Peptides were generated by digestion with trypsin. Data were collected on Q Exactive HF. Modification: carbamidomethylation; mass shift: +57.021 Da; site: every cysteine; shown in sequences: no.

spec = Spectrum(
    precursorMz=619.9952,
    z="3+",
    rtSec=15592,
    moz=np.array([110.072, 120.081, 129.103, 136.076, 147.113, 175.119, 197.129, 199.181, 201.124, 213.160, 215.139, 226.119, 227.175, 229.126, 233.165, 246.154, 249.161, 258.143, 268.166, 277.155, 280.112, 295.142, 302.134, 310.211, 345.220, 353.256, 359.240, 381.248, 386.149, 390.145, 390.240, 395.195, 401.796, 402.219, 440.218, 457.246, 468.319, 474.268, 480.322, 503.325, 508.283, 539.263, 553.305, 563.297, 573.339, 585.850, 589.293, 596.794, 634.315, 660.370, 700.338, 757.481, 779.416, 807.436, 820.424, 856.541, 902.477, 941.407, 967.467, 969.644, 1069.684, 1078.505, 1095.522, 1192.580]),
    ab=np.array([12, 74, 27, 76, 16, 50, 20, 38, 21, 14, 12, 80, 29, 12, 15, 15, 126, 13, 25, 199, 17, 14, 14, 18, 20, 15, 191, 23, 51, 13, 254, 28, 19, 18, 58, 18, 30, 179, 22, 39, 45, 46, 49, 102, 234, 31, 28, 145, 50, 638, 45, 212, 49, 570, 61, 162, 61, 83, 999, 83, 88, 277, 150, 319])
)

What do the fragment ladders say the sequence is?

In neutral form, the 3+ precursor at m/z 619.9952 has a mass of 1856.964 Da.

y ions: C-terminus first, starting mass water plus a proton (19.018):
y1 175.119: +156.101 = R
y2 246.154: +71.035 = A
y3 359.240: +113.086 = L/I
y4 474.268: +115.028 = D
y5 573.339: +99.071 = V
y6 660.370: +87.031 = S
y7 807.436: +147.066 = F
y8 967.467: +160.031 = C(+57.02)
y9 1095.522: +128.055 = Q
y10 1192.580: +97.058 = P
Taking the last y ion from MH+ leaves 665.39 = a stretch of undetermined residues

With a proton (1.007) as the starting point, the b ladder from the N-terminus reads:
b2 277.155: +276.148 = a gap, perhaps L/I + Y
b3 390.240: +113.085 = L/I
b4 503.325: +113.085 = L/I

b 503.325 plus y 1192.580 differs from the neutral mass plus two protons by 163.07 = Y

Putting the steps together: [gap 276.148]LLYPQCFSVDLAR. This is not a full sequence. I and L are not distinguished.

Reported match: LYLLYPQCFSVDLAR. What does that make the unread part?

LY accounts for the 276.148 gap (calc. 276.147).
Whole peptide: calculated 1856.949 Da, measured 1856.964.

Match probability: 99%
Marked peaks:
175.119 y1
246.154 y2
359.240 y3
474.268 y4
573.339 y5
660.370 y6
807.436 y7
967.467 y8
1095.522 y9
1192.580 y10
596.794 y10(2+)
277.155 b2
390.240 b3
503.325 b4
457.246 y4-NH3
1078.505 y9-NH3
539.263 y9-H2O(2+)
249.161 a2
199.181 int(LL-CO)
226.119 int(PQ)
227.175 int(LL)
302.134 int(SVD)
386.149 int(PQC)
553.305 int(YLLY)
120.081 immonium F
136.076 immonium Y